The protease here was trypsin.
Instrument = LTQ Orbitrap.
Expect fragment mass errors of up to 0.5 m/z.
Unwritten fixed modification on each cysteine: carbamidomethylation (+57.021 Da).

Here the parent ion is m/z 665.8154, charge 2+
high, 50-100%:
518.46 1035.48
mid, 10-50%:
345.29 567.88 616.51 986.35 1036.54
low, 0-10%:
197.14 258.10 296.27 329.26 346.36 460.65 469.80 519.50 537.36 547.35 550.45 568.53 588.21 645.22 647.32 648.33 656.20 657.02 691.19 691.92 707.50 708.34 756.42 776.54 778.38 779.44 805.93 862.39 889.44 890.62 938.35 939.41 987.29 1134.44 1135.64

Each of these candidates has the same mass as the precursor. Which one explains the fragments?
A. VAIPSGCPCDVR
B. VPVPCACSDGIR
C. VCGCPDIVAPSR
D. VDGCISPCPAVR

The answer is B, VPVPCACSDGIR.

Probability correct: 99%
Assigned peaks:
ion	m/z
y3	345.29
y5	547.35
y6	707.50
y7	778.38
y8	938.35
y8^2+	469.80
y9	1035.48
y9^2+	518.46
y10	1134.44
y10^2+	567.88
y11^2+	616.51
b3	296.27
b9	986.35
y6 isotope	708.34
y7 isotope	779.44
y8 isotope	939.41
b9 isotope	987.29
y9 isotope	1036.54
y10 isotope	1135.64